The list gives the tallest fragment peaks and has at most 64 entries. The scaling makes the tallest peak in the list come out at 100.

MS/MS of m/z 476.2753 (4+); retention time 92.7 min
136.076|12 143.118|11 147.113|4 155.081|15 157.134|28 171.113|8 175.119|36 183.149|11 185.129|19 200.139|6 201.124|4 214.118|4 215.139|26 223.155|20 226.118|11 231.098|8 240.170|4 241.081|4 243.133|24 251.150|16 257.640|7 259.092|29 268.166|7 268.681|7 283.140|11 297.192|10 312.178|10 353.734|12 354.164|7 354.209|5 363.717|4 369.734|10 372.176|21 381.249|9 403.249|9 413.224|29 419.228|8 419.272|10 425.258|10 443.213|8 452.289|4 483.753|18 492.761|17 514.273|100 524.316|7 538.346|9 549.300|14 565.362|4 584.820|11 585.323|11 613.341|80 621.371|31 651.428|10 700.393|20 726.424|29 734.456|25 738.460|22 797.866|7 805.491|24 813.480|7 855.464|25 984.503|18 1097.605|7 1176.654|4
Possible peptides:
1. GPAKPLGLALEEIVTTHR, probability 0.99
Molecular formula: C85H144N24O25; Calculated mass: 1901.0734 Da; Bond coverage: 14 of 17; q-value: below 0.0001; Source protein: IMD domain-containing protein (NEMVEDRAFT_v1g210210, A7SCN5); Location: 561-578; Protein's organism: Nematostella vectensis; Residues the ladder does not order: G1-P2, P5-G7
Peaks accounted for:
136.076|12(n/a) 143.118|11(int(LG-28)) 147.113|4(n/a) 155.081|15(b2) 157.134|28(int(LA-28)) 171.113|8(int(LG)) 175.119|36(y1) 183.149|11(n/a) 185.129|19(int(LA)) 200.139|6(int(AK)) 201.124|4(int(VT)) 214.118|4(n/a) 215.139|26(int(LE-28)) 223.155|20(n/a) 226.118|11(b3) 231.098|8(int(EE-28)) 240.170|4(n/a) 241.081|4(int(EE-18)) 243.133|24(int(LE)) 251.150|16(n/a) 257.640|7(y4^2) 259.092|29(int(EE)) 268.166|7(int(PLG)) 268.681|7(n/a) 283.140|11(n/a) 297.192|10(int(PAK)) 312.178|10(y2) 353.734|12(n/a) 354.164|7(int(LEE-18)) 354.209|5(b4) 363.717|4(y6^2) 369.734|10(n/a) 372.176|21(int(LEE)) 381.249|9(int(PLGL)) 403.249|9(b9^2) 413.224|29(y3) 419.228|8(y7-18^2) 419.272|10(n/a) 425.258|10(n/a) 443.213|8(int(ALEE)) 452.289|4(int(PLGLA)) 483.753|18(y8-18^2) 492.761|17(y8^2) 514.273|100(y4) 524.316|7(b11^2) 538.346|9(n/a) 549.300|14(y9^2) 565.362|4(n/a) 584.820|11(y10^2) 585.323|11(y10^2 isotope) 613.341|80(y5) 621.371|31(b7) 651.428|10(n/a) 700.393|20(n/a) 726.424|29(y6) 734.456|25(b8) 738.460|22(n/a) 797.866|7(n/a) 805.491|24(b9) 813.480|7(n/a) 855.464|25(y7) 984.503|18(y8) 1097.605|7(y9) 1176.654|4(b12)

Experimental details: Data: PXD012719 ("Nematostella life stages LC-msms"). The biological source of the sample is Nematostella vectensis. The digesting enzyme was trypsin. Spectra from Q Exactive, fragmentation method HCD.